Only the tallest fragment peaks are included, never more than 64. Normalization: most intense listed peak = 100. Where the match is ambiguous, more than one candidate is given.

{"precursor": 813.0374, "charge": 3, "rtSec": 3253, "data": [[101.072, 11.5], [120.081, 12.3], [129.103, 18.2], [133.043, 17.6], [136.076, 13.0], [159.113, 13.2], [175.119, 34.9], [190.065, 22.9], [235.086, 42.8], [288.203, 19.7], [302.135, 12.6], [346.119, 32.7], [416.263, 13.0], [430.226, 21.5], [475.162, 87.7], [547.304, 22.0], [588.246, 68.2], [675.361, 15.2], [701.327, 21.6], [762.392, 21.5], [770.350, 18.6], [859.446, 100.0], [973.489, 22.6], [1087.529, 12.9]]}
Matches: {"[Carbamidomethyl]-C[Carbamidomethyl]QEILSVDC[Carbamidomethyl]STNNPSQMQLR": "leaning"}
Precursor neutral mass: 2436.090 Da
Explained peaks:
101.07 imm Q
133.04 imm C(cam)
175.12 y1
190.07 a1
288.20 y2
302.14 SVD internal
346.12 b2
416.26 y3
430.23 y7^2
475.16 b3
547.30 y4
588.25 b4
675.36 y5
701.33 b5
762.39 y6
770.35 b6-H2O
859.45 y7
973.49 y8
1087.53 y9

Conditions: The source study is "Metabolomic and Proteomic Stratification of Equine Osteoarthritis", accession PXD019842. The analysed material came from Equus caballus. Recorded for this sample: material: synovial fluid; extract: ProteoMiner depleted. Enzyme: trypsin. Analysis was carried out on Q Exactive.